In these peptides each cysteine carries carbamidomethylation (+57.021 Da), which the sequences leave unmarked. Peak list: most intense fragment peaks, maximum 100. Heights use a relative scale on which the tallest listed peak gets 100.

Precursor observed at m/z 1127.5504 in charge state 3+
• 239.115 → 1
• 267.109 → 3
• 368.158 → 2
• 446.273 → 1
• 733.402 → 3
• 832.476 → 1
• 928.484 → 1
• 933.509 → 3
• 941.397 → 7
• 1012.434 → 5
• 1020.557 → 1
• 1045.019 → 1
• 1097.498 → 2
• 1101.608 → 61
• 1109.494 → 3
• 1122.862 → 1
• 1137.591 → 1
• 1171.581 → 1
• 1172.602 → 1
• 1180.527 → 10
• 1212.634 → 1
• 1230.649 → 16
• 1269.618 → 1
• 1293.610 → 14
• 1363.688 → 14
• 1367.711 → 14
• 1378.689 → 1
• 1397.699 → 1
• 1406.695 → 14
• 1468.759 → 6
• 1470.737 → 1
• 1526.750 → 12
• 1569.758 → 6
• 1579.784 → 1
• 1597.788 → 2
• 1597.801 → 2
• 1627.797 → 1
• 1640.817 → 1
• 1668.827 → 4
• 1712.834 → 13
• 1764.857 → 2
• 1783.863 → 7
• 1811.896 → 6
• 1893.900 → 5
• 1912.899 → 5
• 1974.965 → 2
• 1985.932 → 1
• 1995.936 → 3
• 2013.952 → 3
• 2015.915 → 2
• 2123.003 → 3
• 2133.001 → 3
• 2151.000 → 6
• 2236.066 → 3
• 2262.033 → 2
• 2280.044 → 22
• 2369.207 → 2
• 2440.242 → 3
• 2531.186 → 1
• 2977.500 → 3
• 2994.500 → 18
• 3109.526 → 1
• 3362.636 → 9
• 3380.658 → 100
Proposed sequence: AAEDPDRADAPALLYVDETHEPATVTWSALR, 99%
Modifications: none
Chemical formula: C148H226N40O51
Theoretical neutral mass: 3379.6321 Da
Error: -0.8 ppm
Intensity explained: 85%
Backbone bonds with an ion: 19 of 30
Organism: Streptomyces rimosus
Neutral mass: 3379.629 Da
Identified fragments:
446.273: y4+
733.402: y6+
832.476: y7+
933.509: y8+
1101.608: y10+
1230.649: y11+
1367.711: y12+
1468.759: y13+
1597.801: y14+
1712.834: y15+
1811.896: y16+
1974.965: y17+
2369.207: y21+
2440.242: y22+
2994.500: y27+
3109.526: y28+
941.397: b9+
1012.434: b10+
1109.494: b11+
1180.527: b12+
1293.610: b13+
1406.695: b14+
1569.758: b15+
1668.827: b16+
1783.863: b17+
1912.899: b18+
2013.952: b19+
2151.000: b20+
2280.044: b21+
1212.634: y11-H2O+
1579.784: y14-H2O+
2977.500: y27-NH3+
1995.936: b19-H2O+
2133.001: b20-H2O+
2262.033: b21-H2O+
2531.186: b24-H2O+
2123.003: a20+
3380.658: precursor+
239.115: int TH
267.109: int HE
368.158: int ETH

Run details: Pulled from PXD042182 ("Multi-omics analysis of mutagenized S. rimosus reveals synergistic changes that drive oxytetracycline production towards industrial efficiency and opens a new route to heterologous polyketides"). Sample: Streptomyces rimosus subsp. rimosus. Sample details: material: cells. Protease used: trypsin. The mass spectrometer was Q Exactive HF. Fragment m/z values are singly charged equivalents where a charge could be assigned, and as recorded otherwise.